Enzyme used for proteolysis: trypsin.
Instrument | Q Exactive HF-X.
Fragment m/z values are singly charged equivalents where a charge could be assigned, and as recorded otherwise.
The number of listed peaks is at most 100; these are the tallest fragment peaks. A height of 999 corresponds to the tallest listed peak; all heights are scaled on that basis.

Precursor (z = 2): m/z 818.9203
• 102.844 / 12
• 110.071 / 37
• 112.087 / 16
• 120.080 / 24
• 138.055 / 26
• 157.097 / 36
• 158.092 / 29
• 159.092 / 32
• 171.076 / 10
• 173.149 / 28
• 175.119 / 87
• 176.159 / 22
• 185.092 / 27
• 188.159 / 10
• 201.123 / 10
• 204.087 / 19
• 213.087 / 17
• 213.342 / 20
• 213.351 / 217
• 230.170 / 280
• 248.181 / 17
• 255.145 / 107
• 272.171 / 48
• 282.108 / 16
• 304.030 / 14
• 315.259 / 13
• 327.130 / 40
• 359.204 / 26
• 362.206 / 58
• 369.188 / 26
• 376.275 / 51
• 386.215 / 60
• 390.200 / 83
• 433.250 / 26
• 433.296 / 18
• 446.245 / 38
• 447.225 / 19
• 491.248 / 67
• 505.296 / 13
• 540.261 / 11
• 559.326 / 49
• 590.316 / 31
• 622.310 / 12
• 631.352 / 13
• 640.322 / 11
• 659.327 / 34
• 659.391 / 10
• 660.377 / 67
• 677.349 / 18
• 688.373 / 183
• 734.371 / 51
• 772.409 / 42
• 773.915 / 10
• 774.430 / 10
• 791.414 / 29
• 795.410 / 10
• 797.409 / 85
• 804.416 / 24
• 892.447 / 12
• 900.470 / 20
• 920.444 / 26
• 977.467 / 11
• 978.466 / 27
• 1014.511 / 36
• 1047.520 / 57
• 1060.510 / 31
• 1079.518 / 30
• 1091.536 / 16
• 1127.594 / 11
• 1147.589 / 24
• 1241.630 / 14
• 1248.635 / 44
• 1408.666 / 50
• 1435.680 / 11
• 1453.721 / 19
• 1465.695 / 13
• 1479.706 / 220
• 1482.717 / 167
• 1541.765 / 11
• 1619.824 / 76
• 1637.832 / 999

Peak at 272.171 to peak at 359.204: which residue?
The observed gap, 87.033, agrees with the residue mass of serine (S), 87.032.

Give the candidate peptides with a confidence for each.
#1 (tmt)-C(cam)TVSGWGTVTSPR [firm, 99%]

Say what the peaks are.
112.087 Imm-R-NH3, 158.092 y1-NH3, 159.092 Imm-W, 175.119 y1, 230.170 intact tag, 255.145 y2-NH3, 272.171 y2, 359.204 y3, 362.206 a1, 390.200 b1, 491.248 b2, 590.316 b3, 677.349 b4, 734.371 b5, 892.447 a6, 920.444 b6, 977.467 b7, 1047.520 y10, 1060.510 b8-H2O

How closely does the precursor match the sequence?
With a calculated m/z of 818.9194, the error comes to +1.1 ppm.

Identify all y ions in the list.
y1, y2, y3 and y10.